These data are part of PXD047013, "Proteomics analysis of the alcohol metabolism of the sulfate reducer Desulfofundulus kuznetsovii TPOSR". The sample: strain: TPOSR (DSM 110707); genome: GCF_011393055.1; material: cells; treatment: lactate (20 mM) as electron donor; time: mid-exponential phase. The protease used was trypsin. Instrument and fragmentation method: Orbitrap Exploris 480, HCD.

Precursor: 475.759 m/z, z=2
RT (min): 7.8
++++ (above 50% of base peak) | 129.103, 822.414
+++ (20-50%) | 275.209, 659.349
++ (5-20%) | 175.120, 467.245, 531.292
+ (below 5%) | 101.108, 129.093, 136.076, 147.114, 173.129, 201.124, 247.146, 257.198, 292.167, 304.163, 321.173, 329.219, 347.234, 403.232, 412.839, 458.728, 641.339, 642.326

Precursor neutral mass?
It comes to 949.503 Da, via (m/z − 1.00728) × 2.

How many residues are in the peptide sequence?
It contains 7 residues.

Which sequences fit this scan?
KYQQVER (very strong)

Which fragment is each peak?
101.108 -> a1, 136.076 -> imm Y, 175.120 -> y1, 292.167 -> b2, 304.163 -> y2, 321.173 -> y5-H2O²⁺, 403.232 -> y3, 467.245 -> p-NH3²⁺, 531.292 -> y4, 641.339 -> y5-H2O, 642.326 -> y5-NH3, 659.349 -> y5, 822.414 -> y6